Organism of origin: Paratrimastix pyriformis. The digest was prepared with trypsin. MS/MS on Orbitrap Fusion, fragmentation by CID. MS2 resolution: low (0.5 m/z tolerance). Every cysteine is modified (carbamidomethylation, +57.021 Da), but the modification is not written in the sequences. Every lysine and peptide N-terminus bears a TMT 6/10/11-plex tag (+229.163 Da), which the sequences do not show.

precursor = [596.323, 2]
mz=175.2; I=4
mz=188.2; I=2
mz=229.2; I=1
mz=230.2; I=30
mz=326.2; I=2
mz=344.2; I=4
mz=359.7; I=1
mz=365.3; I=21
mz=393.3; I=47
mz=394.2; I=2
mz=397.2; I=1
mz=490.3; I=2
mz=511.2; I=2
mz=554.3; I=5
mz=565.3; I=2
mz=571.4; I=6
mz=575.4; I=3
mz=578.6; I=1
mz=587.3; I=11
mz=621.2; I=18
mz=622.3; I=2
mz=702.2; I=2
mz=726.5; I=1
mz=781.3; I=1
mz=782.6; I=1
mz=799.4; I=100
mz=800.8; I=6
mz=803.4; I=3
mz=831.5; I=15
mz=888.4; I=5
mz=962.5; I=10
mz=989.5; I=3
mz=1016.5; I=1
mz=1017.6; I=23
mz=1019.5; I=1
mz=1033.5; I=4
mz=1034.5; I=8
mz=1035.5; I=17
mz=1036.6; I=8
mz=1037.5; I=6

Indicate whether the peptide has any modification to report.
No.

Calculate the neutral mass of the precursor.
(m/z − 1.00728) × 2 = 1190.631 Da.

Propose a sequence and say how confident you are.
YPMPLGER
Chance of being right: 0.99

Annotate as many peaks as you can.
y1 (175.2), y3-NH3 (344.2), a1 (365.3), b1 (393.3), b1 M+1 (394.2), b2 (490.3), y5-NH3 (554.3), y5 (571.4), prec-H2O^2 (587.3), b3 (621.2), b3 M+1 (622.3), y6 (702.2), y7 (799.4), a5 (803.4), b5 (831.5), b6 (888.4), a7 (989.5), b7 (1017.6)

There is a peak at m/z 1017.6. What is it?
The peak at m/z 1017.6 comes from b7, that is, the first 7 residues (YPMPLGE), charge 1+.

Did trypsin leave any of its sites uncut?
No, none.

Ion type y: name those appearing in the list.
y1, y5, y6 and y7.

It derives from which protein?
Cofilin (PAPYR_2165, A0ABQ8UTA7), residues 68 to 75.